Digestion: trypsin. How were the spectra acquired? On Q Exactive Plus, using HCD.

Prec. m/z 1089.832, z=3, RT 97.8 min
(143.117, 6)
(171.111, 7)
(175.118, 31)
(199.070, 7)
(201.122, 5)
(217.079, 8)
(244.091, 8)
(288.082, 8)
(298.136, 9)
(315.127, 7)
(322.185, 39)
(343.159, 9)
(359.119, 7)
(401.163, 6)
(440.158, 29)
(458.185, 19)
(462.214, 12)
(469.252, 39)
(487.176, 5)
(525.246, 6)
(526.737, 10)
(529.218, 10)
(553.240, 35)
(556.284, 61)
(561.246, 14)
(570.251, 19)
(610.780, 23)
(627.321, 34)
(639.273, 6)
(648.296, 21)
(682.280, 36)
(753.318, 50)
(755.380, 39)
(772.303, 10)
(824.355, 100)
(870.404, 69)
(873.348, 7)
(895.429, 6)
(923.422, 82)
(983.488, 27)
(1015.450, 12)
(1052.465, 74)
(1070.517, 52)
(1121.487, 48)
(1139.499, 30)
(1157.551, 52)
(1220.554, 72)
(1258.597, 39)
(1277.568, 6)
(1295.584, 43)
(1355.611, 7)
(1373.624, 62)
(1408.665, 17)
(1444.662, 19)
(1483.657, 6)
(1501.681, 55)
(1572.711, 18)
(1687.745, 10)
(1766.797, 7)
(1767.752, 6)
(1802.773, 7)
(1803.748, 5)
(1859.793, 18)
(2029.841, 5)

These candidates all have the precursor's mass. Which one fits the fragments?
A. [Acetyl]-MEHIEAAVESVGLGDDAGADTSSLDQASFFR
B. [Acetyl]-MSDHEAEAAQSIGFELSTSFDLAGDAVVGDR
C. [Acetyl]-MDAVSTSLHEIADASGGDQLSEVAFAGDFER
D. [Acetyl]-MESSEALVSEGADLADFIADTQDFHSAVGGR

Option A: [Acetyl]-MEHIEAAVESVGLGDDAGADTSSLDQASFFR. b and y ion matches: 33 for A, 1 for B, 2 for C and 1 for D.

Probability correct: 0.99
Fragment annotation: y1 = 175.118, y2 = 322.185, y3 = 469.252, y4 = 556.284, y5 = 627.321, y6 = 755.380, y7 = 870.404, y8 = 983.488, y9 = 1070.517, y10 = 1157.551, y11 = 1258.597, y12 = 1373.624, y13 = 1444.662, y14 = 1501.681, y15 = 1572.711, y16 = 1687.745, y17 = 1802.773, y18 = 1859.793, y20++ = 1015.450, b3 = 440.158, b4 = 553.240, b5 = 682.280, b6 = 753.318, b7 = 824.355, b8 = 923.422, b8++ = 462.214, b9 = 1052.465, b9++ = 526.737, b10 = 1139.499, b10++ = 570.251, b12 = 1295.584, b12++ = 648.296, b13 = 1408.665, y12-H2O = 1355.611, b10-H2O = 1121.487, b10-H2O++ = 561.246, b11-H2O = 1220.554, b11-H2O++ = 610.780, b12-H2O = 1277.568, a4 = 525.246, a8 = 895.429, internal-AV-CO = 143.117, internal-AV = 171.111, internal-ES-H2O = 199.070, internal-SL = 201.122, internal-ES = 217.079, internal-DQ = 244.091, internal-GDD = 288.082, internal-DQA = 315.127, internal-GLGD = 343.159, internal-GDDA = 359.119, internal-LGDD = 401.163